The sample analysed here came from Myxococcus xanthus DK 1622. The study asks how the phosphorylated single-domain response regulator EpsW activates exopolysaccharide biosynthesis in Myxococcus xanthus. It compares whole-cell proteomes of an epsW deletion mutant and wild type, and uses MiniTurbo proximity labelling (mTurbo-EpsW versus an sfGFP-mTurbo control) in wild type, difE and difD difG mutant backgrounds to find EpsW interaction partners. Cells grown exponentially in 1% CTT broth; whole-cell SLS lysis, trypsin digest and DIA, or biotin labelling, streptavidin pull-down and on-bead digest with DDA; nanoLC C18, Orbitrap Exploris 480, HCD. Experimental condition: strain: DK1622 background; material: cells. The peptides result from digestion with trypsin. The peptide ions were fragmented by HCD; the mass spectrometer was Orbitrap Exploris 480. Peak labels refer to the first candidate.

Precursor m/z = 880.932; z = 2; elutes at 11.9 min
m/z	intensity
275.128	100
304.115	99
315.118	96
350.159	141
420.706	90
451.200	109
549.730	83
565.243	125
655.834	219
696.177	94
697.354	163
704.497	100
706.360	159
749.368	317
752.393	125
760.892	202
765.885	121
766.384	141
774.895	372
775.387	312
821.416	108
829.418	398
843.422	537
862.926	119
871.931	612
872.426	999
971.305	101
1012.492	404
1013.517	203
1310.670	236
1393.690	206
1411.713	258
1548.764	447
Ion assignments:
ion	m/z
y3	350.159
y4	451.200
y5	565.243
y7	749.368
b8	1012.492
b11	1310.670
b11(2+)	655.834
b12	1411.713
b12(2+)	706.360
b13	1548.764
b13(2+)	774.895
b14(2+)	843.422
b12-18	1393.690
b12-18(2+)	697.354
b13-18(2+)	765.885
b13-17(2+)	766.384
parent-18(2+)	871.931
parent-17(2+)	872.426
internal HH	275.128
Best match: RQLQHYADALNTHHG
Confidence in the match: highly likely, 90%
Runners-up: nothing close
PTMs: none; Protein: Sigma 54 modulation protein (MXAN_0457, Q1DF46); Residues: 97-111; Measured neutral mass: 1759.849 Da